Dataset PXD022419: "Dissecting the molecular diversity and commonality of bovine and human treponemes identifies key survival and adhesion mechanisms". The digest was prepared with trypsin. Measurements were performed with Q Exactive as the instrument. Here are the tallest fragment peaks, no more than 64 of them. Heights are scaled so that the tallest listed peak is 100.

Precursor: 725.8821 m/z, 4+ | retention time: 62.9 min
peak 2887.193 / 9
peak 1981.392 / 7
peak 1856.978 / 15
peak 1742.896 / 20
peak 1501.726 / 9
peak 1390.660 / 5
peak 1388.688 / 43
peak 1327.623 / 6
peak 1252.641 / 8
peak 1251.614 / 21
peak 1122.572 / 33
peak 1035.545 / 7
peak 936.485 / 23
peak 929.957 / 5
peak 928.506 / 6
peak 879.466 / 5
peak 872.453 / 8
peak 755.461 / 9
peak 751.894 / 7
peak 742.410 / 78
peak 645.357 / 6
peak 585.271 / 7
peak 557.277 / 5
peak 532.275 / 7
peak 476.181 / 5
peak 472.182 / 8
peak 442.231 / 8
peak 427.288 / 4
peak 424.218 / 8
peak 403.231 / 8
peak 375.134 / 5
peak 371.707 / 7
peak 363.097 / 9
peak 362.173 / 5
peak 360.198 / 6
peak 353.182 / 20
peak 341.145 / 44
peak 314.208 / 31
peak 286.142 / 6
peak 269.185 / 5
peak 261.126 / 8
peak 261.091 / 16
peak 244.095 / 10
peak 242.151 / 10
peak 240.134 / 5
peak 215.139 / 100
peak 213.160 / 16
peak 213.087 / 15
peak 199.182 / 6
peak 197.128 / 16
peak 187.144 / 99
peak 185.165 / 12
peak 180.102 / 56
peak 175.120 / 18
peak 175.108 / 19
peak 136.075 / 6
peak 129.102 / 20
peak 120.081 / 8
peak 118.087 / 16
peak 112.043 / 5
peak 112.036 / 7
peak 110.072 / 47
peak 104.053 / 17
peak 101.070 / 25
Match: TLVLM(ox)PDQMILQIHESVGHPLEIDR [0.50]; else TLVLMPDQM(ox)ILQIHESVGHPLEIDR [0.50]
These differ only in where the modification sits.
Protein match: TldD/PmbA (TPE_1904, S6A0U9)
Location: 240-264
Observed mass: 2899.499 Da
Matched peaks (first sequence): 101.070 [imm(Q)], 104.053 [imm(M)], 110.072 [imm(H)], 175.120 [y1], 185.165 [LV-CO internal], 187.144 [a2], 197.128 [b2-H2O], 213.087 [PD internal], 213.160 [LV internal], 215.139 [b2], 242.151 [LQ internal], 261.126 [LM(ox) internal], 314.208 [b3], 341.145 [PDQ internal], 371.707 [y6++], 375.134 [DQM internal], 403.231 [y3], 427.288 [b4], 472.182 [PDQM internal], 532.275 [y4], 585.271 [PDQMI internal], 645.357 [y5], 742.410 [y6], 879.466 [y7], 928.506 [y16++], 936.485 [y8], 1035.545 [y9], 1122.572 [y10], 1251.614 [y11], 1388.688 [y12], 1742.896 [y15]